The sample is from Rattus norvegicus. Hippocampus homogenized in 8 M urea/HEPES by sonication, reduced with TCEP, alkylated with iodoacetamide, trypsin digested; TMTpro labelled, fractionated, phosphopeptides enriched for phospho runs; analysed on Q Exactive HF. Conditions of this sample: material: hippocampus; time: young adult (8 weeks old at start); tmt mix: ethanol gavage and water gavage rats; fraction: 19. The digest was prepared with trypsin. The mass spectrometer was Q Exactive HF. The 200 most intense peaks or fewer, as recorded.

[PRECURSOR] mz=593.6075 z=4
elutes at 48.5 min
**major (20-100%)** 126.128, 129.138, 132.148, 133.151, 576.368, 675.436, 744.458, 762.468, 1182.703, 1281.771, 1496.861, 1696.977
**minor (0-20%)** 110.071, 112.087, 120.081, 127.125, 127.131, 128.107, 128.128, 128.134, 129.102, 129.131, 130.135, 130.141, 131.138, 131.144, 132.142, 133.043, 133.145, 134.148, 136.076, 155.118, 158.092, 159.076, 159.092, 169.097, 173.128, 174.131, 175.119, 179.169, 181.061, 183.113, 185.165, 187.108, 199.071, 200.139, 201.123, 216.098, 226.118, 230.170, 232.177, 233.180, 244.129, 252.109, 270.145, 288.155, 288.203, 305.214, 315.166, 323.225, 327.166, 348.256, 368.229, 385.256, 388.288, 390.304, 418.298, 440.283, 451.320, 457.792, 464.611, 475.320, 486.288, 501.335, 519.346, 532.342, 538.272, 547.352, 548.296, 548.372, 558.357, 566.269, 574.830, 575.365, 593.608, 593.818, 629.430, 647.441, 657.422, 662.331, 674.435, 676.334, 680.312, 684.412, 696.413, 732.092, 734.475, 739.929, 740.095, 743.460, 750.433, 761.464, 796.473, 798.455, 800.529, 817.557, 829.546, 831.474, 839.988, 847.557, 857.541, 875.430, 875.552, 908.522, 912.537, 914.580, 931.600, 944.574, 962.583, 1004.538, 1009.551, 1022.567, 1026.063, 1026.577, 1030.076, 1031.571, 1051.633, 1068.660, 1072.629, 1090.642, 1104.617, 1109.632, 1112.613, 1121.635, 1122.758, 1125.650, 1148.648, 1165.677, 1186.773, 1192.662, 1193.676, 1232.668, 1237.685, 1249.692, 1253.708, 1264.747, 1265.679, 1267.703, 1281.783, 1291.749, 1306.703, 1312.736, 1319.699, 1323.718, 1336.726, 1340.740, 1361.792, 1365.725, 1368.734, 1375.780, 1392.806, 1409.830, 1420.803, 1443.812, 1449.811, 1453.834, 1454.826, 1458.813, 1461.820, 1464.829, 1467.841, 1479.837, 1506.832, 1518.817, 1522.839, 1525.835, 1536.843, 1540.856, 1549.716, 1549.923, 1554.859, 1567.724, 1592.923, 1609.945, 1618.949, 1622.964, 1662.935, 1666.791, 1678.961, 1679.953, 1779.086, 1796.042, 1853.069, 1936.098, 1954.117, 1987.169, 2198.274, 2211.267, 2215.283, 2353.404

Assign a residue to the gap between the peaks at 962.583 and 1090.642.
The match is glutamine (Q): gap 128.059, residue mass 128.059.

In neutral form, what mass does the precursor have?
The expression (m/z − 1.00728) × 4 evaluates to 2370.401 Da.

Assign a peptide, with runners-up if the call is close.
(tmtpro)-LTGVSISQVNHNK(tmtpro)PLR
Est. probability: 0.99

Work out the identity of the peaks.
imm H 110.071
imm R-NH3 112.087
tag reporter 126.128
tag reporter 127.125
tag reporter 127.131
tag reporter 128.128
tag reporter 128.134
tag reporter 129.131
tag reporter 129.138
tag reporter 130.135
tag reporter 130.141
tag reporter 131.138
tag reporter 131.144
tag reporter 132.142
tag reporter 132.148
tag reporter 133.145
tag reporter 133.151
tag reporter 134.148
y1-NH3 158.092
internal TG 159.076
internal VS-H2O 169.097
internal SI-CO 173.128
internal SI-CO isotope 174.131
y1 175.119
internal SI-H2O 183.113
internal VS 187.108
internal SI 201.123
internal SQ 216.098
internal GVS-H2O 226.118
internal GVS 244.129
internal NH 252.109
internal SIS-H2O 270.145
internal SIS 288.155
y2 288.203
tag ion 305.214
internal SQV 315.166
y3-NH3 368.229
y3 385.256
a1 390.304
b1 418.298
y5-NH3++ 457.792
b2-H2O 501.335
b2 519.346
internal NK(tmtpro) 547.352
a3 548.372
b3-H2O 558.357
b3 576.368
precursor++++ 593.608
a4 647.441
b4-H2O 657.422
b4 675.436
internal HNK(tmtpro) 684.412
a5 734.475
y10-H2O++ 739.929
b5-H2O 744.458
b5 762.468
y11-H2O++ 796.473
internal NHNK(tmtpro) 798.455
y4-NH3 800.529
y4 817.557
y12-H2O++ 839.988
a6 847.557
b6-H2O 857.541
b6 875.552
y5-NH3 914.580
y5 931.600
b7-H2O 944.574
b7 962.583
y6-NH3 1051.633
y6 1068.660
b8-H2O 1072.629
b8 1090.642
y7-NH3 1165.677
y7 1182.703
y8-NH3 1264.747
y8 1281.771
y9-NH3 1392.806
y9 1409.830
y10-NH3 1479.837
y10 1496.861
b12-H2O 1536.843
b12 1554.859
y11-NH3 1592.923
y11 1609.945
y12-H2O 1678.961
y12-NH3 1679.953
y12 1696.977
y13 1796.042
y14 1853.069
y15-H2O 1936.098
y15 1954.117
b13 1987.169